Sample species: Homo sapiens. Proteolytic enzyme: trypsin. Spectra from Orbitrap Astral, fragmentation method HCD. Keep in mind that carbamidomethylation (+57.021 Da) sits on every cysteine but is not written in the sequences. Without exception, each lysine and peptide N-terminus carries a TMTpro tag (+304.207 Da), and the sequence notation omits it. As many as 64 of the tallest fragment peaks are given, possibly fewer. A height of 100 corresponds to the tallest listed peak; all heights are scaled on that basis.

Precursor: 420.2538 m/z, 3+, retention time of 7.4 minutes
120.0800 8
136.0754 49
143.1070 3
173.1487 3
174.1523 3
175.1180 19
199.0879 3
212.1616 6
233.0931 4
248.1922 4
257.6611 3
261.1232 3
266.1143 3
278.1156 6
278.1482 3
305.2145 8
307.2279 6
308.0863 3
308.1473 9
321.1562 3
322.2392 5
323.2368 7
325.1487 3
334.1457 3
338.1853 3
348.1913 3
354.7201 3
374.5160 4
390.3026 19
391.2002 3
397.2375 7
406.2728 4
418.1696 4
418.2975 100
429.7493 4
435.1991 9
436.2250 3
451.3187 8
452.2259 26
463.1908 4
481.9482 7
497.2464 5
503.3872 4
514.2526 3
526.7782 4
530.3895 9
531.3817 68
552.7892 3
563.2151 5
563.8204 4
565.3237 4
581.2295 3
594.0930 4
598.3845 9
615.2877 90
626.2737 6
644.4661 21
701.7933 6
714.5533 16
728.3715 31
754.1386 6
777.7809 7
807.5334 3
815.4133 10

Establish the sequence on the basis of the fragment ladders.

Precursor at m/z 420.2538 and 3+, hence neutral mass 1257.740 Da.

y ladder from the C-terminus, baseline water + proton = 19.018:
y1 175.1180: +156.1002 = R
y2 338.1853: +163.0673 = Y
y3 452.2259: +114.0406 = N
y4 615.2877: +163.0618 = Y
y5 728.3715: +113.0838 = L/I
Last y -> MH+ (whole peptide): 530.38 = a mass that would fit L/I + L/I, after taking off the terminal +304.21

The b ions, taken from the N-terminus, build up from a proton (1.007):
b1 418.2975: +417.2902 = L/I with the terminal +304.21
b2 531.3817: +113.0842 = L/I
b3 644.4661: +113.0844 = L/I
b4 807.5334: +163.0673 = Y
The whole peptide (MH+ - H2O) lies 433.20 above the last b ion, matching an open gap

Match: IILYNYR, calculated mass 1257.741 Da. The steps do not tell L from I, so the letters chosen there are not shown by the ladders.

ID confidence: confident, 99%
Fragment annotation:
418.2975  b1
615.2877  y4
531.3817  b2
136.0754  immonium Y
728.3715  y5
452.2259  y3
644.4661  b3
390.3026  a1
175.1180  y1
308.1473  y4++
435.1991  y3-NH3
305.2145  cleaved tag
278.1156  internal YN
503.3872  a2
321.1562  y2-NH3
338.1853  y2
807.5334  b4
391.2002  internal LYN